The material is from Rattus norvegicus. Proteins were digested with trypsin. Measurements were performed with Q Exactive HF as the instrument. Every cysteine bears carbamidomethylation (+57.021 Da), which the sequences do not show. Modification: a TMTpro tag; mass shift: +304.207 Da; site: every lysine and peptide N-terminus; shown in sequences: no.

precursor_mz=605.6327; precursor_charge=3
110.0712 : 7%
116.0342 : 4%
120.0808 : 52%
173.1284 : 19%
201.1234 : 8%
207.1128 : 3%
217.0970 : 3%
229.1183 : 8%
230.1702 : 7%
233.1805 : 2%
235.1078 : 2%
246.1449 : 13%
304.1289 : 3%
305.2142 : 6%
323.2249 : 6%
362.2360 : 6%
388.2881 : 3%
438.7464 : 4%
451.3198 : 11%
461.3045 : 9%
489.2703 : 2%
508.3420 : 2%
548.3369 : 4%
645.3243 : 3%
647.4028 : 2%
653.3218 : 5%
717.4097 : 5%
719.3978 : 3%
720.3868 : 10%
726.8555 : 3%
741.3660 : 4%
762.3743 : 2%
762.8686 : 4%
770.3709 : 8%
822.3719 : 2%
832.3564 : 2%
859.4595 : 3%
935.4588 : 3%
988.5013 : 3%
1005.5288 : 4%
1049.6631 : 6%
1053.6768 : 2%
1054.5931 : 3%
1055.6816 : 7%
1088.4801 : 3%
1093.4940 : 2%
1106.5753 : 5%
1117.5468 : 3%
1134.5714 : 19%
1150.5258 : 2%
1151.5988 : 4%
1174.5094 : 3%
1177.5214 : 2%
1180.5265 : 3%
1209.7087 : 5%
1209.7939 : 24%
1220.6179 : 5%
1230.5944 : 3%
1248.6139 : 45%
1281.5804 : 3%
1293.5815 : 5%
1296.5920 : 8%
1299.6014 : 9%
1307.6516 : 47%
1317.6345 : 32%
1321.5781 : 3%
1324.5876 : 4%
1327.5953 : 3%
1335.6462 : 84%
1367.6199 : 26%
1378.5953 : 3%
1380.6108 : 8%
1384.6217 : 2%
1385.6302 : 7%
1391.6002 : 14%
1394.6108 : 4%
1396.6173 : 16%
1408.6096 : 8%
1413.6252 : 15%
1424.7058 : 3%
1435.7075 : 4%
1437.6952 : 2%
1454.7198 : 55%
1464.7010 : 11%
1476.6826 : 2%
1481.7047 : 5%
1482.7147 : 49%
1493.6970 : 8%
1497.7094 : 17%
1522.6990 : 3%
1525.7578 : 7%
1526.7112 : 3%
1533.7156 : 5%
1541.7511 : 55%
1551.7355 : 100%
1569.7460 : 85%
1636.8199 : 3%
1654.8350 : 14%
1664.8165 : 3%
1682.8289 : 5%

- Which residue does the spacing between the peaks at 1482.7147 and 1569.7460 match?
  Observed difference: 87.0313. Matching residue: serine (S). Residue mass: 87.0320.

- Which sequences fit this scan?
  GVSGDREENSFSLN [0.99]

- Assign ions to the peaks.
  116.0342 is y1-17 | 120.0808 is imm F | 173.1284 is int SL-28 | 201.1234 is int SL | 207.1128 is int SF-28 | 217.0970 is int SF-18 | 229.1183 is y2-17 | 235.1078 is int SF | 246.1449 is y2 | 305.2142 is cleaved tag | 362.2360 is b1 | 438.7464 is b6^2 | 461.3045 is b2 | 548.3369 is b3 | 720.3868 is b5 | 859.4595 is b6-17 | 988.5013 is b7-17 | 1005.5288 is b7 | 1106.5753 is a8 | 1117.5468 is b8-17 | 1134.5714 is b8 | 1220.6179 is a9 | 1230.5944 is b9-18 | 1248.6139 is b9 | 1307.6516 is a10 | 1317.6345 is b10-18 | 1335.6462 is b10 | 1454.7198 is a11 | 1464.7010 is b11-18 | 1482.7147 is b11 | 1541.7511 is a12 | 1551.7355 is b12-18 | 1569.7460 is b12 | 1654.8350 is a13 | 1664.8165 is b13-18 | 1682.8289 is b13